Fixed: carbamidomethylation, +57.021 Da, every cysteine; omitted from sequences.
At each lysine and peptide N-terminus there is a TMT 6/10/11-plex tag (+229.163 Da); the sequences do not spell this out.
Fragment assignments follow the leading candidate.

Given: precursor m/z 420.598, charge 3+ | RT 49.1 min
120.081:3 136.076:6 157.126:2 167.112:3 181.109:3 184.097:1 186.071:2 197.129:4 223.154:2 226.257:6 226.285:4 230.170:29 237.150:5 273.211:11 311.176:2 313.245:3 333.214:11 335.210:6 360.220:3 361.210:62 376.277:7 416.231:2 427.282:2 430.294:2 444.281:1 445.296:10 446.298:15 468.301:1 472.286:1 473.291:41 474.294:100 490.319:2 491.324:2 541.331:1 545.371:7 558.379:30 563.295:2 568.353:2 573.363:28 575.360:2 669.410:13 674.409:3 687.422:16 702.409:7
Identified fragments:
m/z 376.277: y1 +K
m/z 445.296: y2 +S[Dehydrated]
m/z 223.154: y2 2+
m/z 558.379: y3 +L
m/z 687.422: y4 +E
m/z 361.210: b1 +M
m/z 474.294: b2 +L
m/z 573.363: b3 +V
m/z 702.409: b4 +E
m/z 427.282: y2-H2O
m/z 669.410: y4-H2O
m/z 335.210: y4-H2O 2+
m/z 333.214: a1
m/z 446.298: a2
m/z 545.371: a3
m/z 674.409: a4
m/z 230.170: whole tag
Peptide call: MLVELS[Dehydrated]K [0.90]
Calculated monoisotopic mass: 1258.7725 Da | Explained intensity: 75% | Cleavages seen: 6 of 6 | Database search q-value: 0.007 | From protein: T-complex protein 1 subunit delta (CCT4, P50991) | Residues: 90-96 | Organism: Homo sapiens | Order not shown by the fragments: none

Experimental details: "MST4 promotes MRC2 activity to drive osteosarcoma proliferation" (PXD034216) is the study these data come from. Biological source: Homo sapiens. Sample details: strain: SaOS-2; material: osteosarcoma cells; tmt mix: MST4 overexpression and empty vector control, three replicates each. The protein sample was treated with trypsin for digestion. Mass spectrometer: Orbitrap Fusion. Fragmentation method: HCD.